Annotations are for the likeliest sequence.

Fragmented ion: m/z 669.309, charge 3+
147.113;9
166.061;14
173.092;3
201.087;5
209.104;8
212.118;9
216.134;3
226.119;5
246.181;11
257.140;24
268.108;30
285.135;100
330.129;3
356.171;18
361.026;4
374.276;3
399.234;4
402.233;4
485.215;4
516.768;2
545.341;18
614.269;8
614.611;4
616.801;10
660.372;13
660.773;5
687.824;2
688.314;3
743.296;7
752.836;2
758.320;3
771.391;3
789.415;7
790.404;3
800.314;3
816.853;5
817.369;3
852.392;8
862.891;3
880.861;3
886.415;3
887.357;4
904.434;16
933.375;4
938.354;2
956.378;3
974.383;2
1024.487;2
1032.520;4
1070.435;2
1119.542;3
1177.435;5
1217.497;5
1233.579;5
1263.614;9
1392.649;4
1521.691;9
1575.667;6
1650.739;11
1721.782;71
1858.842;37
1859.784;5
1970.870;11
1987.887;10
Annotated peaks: 147.113: y1+ | 246.181: y2+ | 374.276: y3+ | 545.341: y5+ | 660.372: y6+ | 789.415: y7+ | 904.434: y8+ | 1032.520: y9+ | 516.768: y9++ | 1263.614: y12+ | 1392.649: y13+ | 1521.691: y14+ | 1650.739: y15+ | 1721.782: y16+ | 1858.842: y17+ | 285.135: b2+ | 356.171: b3+ | 485.215: b4+ | 743.296: b6+ | 800.314: b7+ | 887.357: b8+ | 974.383: b9+ | 1217.497: b11+ | 880.861: b16++ | 1859.784: b17+ | 771.391: y7-H2O+ | 886.415: y8-H2O+ | 687.824: y13-H2O++ | 688.314: y13-NH3++ | 752.836: y14-NH3++ | 817.369: y15-NH3++ | 852.392: y16-H2O++ | 956.378: b9-H2O+ | 257.140: a2+ | 173.092: internal-AE-CO | 201.087: internal-AE | 209.104: internal-HA | 216.134: internal-SK | 330.129: internal-AEE | 399.234: internal-GNKV
ID: FHAEEEGSSKDEN[+0.9840]GNKVK
Certainty: 0.98
Calculated monoisotopic mass: 2004.9025 Da; Intensity explained: 74%; Bonds covered: 16 of 17; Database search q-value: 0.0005; Measured neutral mass: 2004.905 Da

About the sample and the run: Origin (species): Verticillium dahliae JR2. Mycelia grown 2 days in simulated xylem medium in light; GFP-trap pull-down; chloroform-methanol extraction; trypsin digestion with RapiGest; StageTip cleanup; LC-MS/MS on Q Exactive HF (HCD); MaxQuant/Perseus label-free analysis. enzyme=trypsin. What were the spectra measured on? Q Exactive HF. Charge deconvolution was applied to those fragments whose charge was readable.